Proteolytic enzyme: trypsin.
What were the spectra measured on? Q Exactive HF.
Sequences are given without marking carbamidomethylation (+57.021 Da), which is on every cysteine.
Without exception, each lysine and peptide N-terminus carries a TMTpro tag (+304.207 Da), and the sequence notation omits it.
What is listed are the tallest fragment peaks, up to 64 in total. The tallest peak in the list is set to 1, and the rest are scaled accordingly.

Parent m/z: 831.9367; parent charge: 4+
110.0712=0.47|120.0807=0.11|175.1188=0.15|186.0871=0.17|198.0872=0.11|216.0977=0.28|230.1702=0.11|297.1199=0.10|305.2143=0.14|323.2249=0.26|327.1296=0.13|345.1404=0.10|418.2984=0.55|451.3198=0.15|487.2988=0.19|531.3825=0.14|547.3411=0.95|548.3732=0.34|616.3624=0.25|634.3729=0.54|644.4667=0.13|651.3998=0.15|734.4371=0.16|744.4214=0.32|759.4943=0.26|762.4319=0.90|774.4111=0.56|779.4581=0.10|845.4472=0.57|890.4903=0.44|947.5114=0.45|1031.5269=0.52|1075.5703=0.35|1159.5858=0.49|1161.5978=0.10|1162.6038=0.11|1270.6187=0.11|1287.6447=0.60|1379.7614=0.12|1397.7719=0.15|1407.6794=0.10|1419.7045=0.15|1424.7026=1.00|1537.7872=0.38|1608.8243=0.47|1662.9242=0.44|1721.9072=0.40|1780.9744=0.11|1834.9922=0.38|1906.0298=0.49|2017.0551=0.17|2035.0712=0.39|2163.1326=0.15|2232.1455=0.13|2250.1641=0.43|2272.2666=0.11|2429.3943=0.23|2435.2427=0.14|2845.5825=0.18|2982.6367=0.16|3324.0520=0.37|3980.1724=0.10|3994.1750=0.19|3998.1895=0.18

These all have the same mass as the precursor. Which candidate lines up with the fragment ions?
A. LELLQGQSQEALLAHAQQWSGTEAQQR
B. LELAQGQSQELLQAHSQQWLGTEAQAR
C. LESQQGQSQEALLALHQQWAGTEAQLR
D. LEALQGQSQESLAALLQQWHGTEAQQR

Answer: C
How many b and y ions does each candidate match? 3 for A, 7 for B, 26 for C and 3 for D.

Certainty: very high
Interpreted peaks:
110.07	imm. H
175.12	y1
186.09	internal-QG
198.09	internal-SQ-H2O
216.10	internal-SQ
305.21	intact tag
327.13	internal-ESQ-H2O
345.14	internal-ESQ
418.30	b1
487.30	y4
547.34	b2
616.36	b3-H2O
634.37	b3
734.44	a4
744.42	b4-H2O
762.43	b4
774.41	y7
845.45	y8
890.49	b5
947.51	b6
1031.53	y9
1075.57	b7
1159.59	y10
1162.60	b8
1270.62	y11-NH3
1287.64	y11
1407.68	y12-NH3
1419.70	b10
1424.70	y12
1537.79	y13
1608.82	y14
1721.91	y15
1834.99	y16
1906.03	y17
2017.06	y18-H2O
2035.07	y18
2163.13	y19
2232.15	y20-H2O
2250.16	y20
2435.24	y22